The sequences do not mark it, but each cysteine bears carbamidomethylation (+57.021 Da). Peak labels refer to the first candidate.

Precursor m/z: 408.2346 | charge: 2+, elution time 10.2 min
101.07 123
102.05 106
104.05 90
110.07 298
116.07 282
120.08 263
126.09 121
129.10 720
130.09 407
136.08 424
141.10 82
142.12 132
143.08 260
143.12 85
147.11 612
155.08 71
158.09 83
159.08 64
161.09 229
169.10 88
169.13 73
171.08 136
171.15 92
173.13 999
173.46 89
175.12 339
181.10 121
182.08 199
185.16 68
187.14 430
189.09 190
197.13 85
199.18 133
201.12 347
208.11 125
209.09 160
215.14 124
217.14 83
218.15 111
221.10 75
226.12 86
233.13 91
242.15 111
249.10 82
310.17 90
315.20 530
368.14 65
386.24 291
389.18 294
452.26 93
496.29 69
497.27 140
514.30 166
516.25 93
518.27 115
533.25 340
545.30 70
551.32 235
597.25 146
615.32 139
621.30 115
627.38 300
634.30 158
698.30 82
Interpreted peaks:
147.11 → y_1
218.15 → y_2
315.20 → y_3
386.24 → y_4
514.30 → y_5
627.38 → y_6
189.09 → b_2
129.10 → y_1-H2O
130.09 → y_1-NH3
201.12 → y_2-NH3
497.27 → y_5-NH3
171.08 → b_2-H2O
161.09 → a_2
101.07 → immonium Q
Candidates:
  STLQAPAK (tentative, 50%)
  STIQAPAK (tentative, 50%)
I/L variants: identical fragment masses.

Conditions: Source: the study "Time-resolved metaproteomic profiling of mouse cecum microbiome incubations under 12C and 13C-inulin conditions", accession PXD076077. Peptides were produced with trypsin as the protease. Spectra were recorded on Orbitrap Fusion using HCD fragmentation.